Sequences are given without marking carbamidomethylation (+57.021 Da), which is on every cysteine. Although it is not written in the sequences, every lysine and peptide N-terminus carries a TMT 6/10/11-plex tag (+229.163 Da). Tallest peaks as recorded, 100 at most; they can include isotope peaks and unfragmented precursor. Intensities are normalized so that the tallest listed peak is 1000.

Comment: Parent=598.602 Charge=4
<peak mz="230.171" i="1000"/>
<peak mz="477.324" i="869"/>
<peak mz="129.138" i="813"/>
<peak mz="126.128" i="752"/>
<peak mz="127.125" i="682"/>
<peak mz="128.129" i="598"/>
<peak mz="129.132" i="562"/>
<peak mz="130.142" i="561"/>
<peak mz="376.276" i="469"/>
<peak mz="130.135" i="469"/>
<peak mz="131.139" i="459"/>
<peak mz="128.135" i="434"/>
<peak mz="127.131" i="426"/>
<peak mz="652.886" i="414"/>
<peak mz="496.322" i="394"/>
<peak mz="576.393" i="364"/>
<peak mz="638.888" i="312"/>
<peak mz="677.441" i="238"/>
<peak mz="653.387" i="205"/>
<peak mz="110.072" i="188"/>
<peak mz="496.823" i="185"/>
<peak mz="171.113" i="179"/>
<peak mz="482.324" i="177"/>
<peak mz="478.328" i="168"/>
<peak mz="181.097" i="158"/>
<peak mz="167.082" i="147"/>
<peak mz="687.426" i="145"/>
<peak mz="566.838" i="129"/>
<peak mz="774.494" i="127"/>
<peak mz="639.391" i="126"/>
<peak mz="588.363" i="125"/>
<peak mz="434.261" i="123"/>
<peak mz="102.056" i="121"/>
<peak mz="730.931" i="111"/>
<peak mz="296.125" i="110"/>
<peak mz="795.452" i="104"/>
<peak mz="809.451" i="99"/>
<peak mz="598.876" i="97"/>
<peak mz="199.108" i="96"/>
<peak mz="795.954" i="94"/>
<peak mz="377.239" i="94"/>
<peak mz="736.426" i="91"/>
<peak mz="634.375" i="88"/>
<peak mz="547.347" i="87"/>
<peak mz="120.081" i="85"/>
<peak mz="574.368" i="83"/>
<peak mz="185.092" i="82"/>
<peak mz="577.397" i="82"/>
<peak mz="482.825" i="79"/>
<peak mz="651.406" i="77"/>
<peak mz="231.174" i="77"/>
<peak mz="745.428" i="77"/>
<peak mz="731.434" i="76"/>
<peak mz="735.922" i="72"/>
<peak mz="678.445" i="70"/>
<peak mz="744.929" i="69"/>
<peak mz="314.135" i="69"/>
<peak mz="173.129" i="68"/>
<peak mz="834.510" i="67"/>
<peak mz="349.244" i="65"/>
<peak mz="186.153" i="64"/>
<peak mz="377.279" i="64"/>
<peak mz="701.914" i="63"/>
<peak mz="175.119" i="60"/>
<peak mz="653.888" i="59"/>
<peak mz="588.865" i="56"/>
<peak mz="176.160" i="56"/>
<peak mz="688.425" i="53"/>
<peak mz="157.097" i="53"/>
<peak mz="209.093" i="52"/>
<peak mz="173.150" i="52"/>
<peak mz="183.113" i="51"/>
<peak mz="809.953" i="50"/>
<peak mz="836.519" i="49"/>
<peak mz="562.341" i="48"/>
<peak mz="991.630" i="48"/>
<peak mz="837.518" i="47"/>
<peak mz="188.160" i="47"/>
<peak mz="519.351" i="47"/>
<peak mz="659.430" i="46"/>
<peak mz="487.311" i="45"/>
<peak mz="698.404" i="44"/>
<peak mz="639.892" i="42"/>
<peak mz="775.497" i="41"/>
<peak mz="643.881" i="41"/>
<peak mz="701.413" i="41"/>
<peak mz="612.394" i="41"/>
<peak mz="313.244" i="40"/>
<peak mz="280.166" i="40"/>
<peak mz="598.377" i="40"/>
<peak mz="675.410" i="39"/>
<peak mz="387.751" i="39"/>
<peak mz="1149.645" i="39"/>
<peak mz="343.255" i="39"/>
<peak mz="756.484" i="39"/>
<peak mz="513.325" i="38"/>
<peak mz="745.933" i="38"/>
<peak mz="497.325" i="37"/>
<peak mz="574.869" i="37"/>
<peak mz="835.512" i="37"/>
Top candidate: FGLSKPSEPSEPTVTK
Probability correct: 0.99
Next best: nothing close
Theoretical neutral mass: 2390.3666 Da; Share of listed intensity explained: 82%; Cleavages seen: 14 of 15; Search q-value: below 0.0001; Source protein: Titin (Ttn, A2ASS6); Location: 32989-33004; Observed mass: 2390.379 Da; Stretches of unproven order: P6-S7
Peak labels:
m/z 230.171: intact tag
m/z 477.324: y2
m/z 129.138: reporter
m/z 126.128: reporter
m/z 127.125: reporter
m/z 128.129: reporter
m/z 129.132: reporter
m/z 130.142: reporter
m/z 376.276: y1
m/z 130.135: reporter
m/z 131.139: reporter
m/z 128.135: reporter
m/z 127.131: reporter
m/z 652.886: b8++
m/z 496.322: b5++
m/z 576.393: y3
m/z 677.441: y4
m/z 653.387: b8++ isotope
m/z 496.823: b5++ isotope
m/z 171.113: GL internal
m/z 478.328: y2 isotope
m/z 181.097: PT-H2O internal
m/z 167.082: PS-H2O internal
m/z 774.494: y5
m/z 588.363: b7++
m/z 434.261: b2
m/z 102.056: immonium E
m/z 296.125: PSE-H2O internal
m/z 809.451: b11++
m/z 199.108: PT internal
m/z 377.239: b1
m/z 736.426: b10-H2O++ isotope
m/z 634.375: b4
m/z 547.347: b3
m/z 120.081: immonium F
m/z 185.092: PS internal
m/z 577.397: y3 isotope
m/z 231.174: intact tag isotope
m/z 745.428: b10++ isotope
m/z 735.922: b10-H2O++
m/z 678.445: y4 isotope
m/z 744.929: b10++
m/z 314.135: PSE internal
m/z 349.244: a1
m/z 377.279: y1 isotope
m/z 701.914: b9++ isotope
m/z 653.888: b8++ 2nd isotope
m/z 588.865: b7++ isotope
m/z 157.097: PS-CO internal
m/z 809.953: b11++ isotope
m/z 991.630: b5
m/z 519.351: a3
m/z 659.430: y4-H2O
m/z 487.311: b5-H2O++
m/z 775.497: y5 isotope
m/z 643.881: b8-H2O++
m/z 701.413: b9++
m/z 387.751: y5++
m/z 756.484: y5-H2O
m/z 745.933: b10++ 2nd isotope
m/z 497.325: b5++ 2nd isotope

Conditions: Sample organism: Mus musculus. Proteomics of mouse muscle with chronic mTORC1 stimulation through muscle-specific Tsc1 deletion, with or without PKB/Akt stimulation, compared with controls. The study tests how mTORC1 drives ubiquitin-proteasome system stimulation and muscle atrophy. Recorded for this sample: material: skeletal muscle. Protease: trypsin. Spectra from Q Exactive HF.